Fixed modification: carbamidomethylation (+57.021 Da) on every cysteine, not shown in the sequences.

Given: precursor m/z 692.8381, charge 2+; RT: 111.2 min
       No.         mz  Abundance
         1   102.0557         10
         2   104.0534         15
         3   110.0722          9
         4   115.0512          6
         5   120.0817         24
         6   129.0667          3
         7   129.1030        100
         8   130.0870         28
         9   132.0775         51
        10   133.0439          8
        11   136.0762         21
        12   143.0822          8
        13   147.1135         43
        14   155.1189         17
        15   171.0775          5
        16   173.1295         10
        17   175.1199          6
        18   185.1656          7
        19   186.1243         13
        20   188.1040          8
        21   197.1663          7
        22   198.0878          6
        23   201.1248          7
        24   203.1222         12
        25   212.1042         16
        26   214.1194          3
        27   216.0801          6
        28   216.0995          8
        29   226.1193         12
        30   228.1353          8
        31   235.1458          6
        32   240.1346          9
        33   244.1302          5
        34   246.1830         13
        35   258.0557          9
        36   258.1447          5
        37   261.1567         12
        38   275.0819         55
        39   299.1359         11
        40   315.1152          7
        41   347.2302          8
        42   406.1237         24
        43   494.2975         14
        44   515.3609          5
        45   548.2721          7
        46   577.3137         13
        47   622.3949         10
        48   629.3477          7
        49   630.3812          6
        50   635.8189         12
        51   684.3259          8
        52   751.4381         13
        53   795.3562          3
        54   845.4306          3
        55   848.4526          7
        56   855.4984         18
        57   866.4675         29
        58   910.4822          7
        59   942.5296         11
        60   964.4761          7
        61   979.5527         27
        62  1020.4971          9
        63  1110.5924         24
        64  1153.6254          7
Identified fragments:
- 102.0557: immonium E
- 104.0534: immonium M
- 120.0817: immonium F
- 129.1030: y1-H2O
- 130.0870: y1-NH3
- 133.0439: immonium C(cam)
- 147.1135: y1
- 173.1295: int(TV-CO)
- 201.1248: int(TV)
- 240.1346: int(EK-H2O)
- 246.1830: y2
- 258.0557: b2-NH3
- 258.1447: int(EK)
- 275.0819: b2
- 347.2302: y3
- 406.1237: b3
- 494.2975: y4
- 622.3949: y5
- 635.8189: y10(2+)
- 684.3259: p-NH3(2+)
- 751.4381: y6
- 848.4526: y7-H2O
- 866.4675: y7
- 979.5527: y8
- 1110.5924: y9
Sequences that fit:
* NCMLDEKFTVK (99%)
Formula: C59H97N15O19S2
Monoisotopic mass: 1383.6527 Da
Explained intensity: 58%
Order taken from the database: none

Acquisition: The biological source of the sample is Homo sapiens. Recorded for this sample: material: cell line; strain: OVCA433. The protease here was trypsin. The peptide ions were fragmented by HCD.